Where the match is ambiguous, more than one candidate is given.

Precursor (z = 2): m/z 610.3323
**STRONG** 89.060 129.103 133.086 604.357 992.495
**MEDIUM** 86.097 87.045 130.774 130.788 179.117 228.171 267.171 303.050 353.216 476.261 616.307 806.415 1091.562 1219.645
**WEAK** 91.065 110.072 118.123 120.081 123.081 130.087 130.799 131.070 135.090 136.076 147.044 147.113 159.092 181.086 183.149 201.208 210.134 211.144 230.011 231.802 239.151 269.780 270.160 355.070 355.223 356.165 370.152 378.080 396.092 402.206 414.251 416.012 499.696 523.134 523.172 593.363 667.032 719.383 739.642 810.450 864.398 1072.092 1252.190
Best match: KVWSDPFGRK, probability 0.99
Mods: none | Calculated monoisotopic mass: 1218.6509 Da | Matched intensity: 43% | Backbone bonds with an ion: 6 of 9 | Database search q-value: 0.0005 | Protein: Small integral membrane protein 20 (SMIM20, Q8N5G0) | Position in protein: 58-67 | Species: Homo sapiens | Residues the ladder does not order: P6-R9
Matched peaks:
129.103: y1-H2O
604.357: y5
992.495: y8
806.415: y7
1091.562: y9
616.307: b5
228.171: b2
159.092: immonium W
719.383: y6
120.081: immonium F
147.113: y1
414.251: b3
130.087: y1-NH3
211.144: b2-NH3

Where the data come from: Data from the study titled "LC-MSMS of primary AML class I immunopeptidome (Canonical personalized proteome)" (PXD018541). The sample is from Homo sapiens. Recorded for this sample: material: leukemic blasts; clinical group: acute myeloid leukemia; extract: MHC class I peptides. Note that the peptides were measured with no protease digestion. Data were collected on Q Exactive HF.